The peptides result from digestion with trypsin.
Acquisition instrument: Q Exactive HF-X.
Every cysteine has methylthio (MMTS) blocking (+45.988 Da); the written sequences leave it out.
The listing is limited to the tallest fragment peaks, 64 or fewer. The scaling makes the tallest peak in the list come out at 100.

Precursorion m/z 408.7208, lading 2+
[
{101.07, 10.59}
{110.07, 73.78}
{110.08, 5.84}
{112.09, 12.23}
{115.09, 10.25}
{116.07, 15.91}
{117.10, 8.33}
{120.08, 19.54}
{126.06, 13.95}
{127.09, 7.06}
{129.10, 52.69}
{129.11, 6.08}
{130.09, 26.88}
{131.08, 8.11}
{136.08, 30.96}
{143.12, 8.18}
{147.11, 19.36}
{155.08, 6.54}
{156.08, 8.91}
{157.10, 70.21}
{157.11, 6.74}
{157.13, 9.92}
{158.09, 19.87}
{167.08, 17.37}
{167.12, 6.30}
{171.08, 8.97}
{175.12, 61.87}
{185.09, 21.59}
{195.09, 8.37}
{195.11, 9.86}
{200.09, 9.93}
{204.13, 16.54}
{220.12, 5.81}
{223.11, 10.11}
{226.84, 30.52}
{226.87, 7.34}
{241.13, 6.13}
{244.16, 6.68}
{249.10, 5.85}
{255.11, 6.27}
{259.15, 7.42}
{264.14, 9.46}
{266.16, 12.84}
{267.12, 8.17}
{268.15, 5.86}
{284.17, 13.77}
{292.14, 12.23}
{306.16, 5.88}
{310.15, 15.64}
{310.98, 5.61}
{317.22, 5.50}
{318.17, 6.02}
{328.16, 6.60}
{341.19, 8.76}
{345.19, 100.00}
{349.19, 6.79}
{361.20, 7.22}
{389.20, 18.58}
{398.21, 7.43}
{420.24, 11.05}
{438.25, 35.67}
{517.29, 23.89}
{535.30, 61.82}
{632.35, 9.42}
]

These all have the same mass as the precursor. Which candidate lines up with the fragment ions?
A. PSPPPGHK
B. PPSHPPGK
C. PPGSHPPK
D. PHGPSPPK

The peptide is PSPPPGHK (A). The b and y ions that match come to 8 for A, 5 for B, 3 for C and 4 for D.

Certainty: confident
Peaks accounted for:
y1 147.11
y2 284.17
y3 341.19
y4 438.25
y5 535.30
y5^2 268.15
y6 632.35
b2 185.09
y1-H2O 129.10
y1-NH3 130.09
y2-H2O 266.16
y4-H2O 420.24
b2-H2O 167.08
b3-H2O 264.14
a2 157.10
int(PGH) 292.14
int(PPPG) 349.19
int(PPGH) 389.20
imm(H) 110.07